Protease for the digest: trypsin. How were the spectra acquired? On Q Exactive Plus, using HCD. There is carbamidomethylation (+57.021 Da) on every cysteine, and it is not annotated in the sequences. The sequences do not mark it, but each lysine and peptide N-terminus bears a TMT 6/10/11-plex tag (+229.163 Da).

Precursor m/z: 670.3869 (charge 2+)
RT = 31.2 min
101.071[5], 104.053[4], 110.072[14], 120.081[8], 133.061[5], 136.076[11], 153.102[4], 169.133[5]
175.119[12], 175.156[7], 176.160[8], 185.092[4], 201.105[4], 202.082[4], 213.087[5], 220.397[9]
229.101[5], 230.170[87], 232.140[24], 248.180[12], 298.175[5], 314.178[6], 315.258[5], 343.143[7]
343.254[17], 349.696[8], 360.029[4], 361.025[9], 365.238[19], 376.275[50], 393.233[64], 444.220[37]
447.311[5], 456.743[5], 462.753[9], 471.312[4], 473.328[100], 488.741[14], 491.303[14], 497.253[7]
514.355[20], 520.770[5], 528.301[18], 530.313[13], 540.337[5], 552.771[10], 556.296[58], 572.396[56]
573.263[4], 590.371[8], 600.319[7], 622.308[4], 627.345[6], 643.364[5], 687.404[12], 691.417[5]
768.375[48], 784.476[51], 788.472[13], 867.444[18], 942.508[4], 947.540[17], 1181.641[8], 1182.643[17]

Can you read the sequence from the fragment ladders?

The precursor has m/z 670.3869 and charge 2+, which gives a neutral mass of 1338.759 Da.

y ions: C-terminus first, starting mass water plus a proton (19.018):
y1 376.275: +357.257 = K(+229.16)
y2 473.328: +97.053 = P
y3 572.396: +99.068 = V
y5 784.476: +212.080 = tentatively D + P, order unknown
y6 947.540: +163.064 = Y
Last y ion to MH+: 392.23 = Y with the terminal +229.16

b series, N-terminal end first, starting from the mass of a proton (1.007):
b1 393.233: +392.226 = Y with the terminal +229.16
b2 556.296: +163.063 = Y
b4 768.375: +212.079 = tentatively D + P, order unknown
b5 867.444: +99.069 = V
Interval from the last b ion to the full peptide (MH+ less H2O): 454.31 = tentatively K(+229.16) + P, order unknown

Together the steps give YY[212.079]VPK, with each open stretch written as its mass.

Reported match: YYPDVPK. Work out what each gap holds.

PD weighs 212.080, for the gap of 212.079.
The whole peptide comes to 1338.759 Da, against 1338.759 measured.

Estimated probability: 95%
Matched peaks: Imm-Y = 136.076, internal PD-CO = 185.092, internal PD = 213.087, cleaved tag = 230.170, a1 = 365.238, y1 = 376.275, b1 = 393.233, y2 = 473.328, a2 = 528.301, b2 = 556.296, y3 = 572.396, b4 = 768.375, y5 = 784.476, b5 = 867.444, y6 = 947.540